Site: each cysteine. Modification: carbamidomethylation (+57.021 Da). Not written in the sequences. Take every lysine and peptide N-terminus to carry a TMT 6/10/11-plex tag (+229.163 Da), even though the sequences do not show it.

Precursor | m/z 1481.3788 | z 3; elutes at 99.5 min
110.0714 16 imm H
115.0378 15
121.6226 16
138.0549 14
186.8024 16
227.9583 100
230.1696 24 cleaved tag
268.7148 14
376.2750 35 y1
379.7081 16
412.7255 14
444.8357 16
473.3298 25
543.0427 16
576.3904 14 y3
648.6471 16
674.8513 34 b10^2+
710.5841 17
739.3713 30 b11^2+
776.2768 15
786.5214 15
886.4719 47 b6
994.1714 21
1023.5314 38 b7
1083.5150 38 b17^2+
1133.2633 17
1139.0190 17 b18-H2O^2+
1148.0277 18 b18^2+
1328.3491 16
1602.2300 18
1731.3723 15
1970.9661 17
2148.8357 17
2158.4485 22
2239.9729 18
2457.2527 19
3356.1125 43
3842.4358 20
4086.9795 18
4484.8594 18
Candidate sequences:
1. IEEAVDHPVEETTNWADEVAAETVGGVEDWNEDTVK, probability 60%

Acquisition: Species: Drosophila melanogaster. Sample conditions: material: embryos; time: 18-24 h after egg laying; extract: anti-HA immunoprecipitation; mixed conditions: BRWD3-HA IP and Oregon-R control IP, 3 replicates each. The peptides result from digestion with trypsin. Instrument: Orbitrap Fusion; fragmentation: HCD.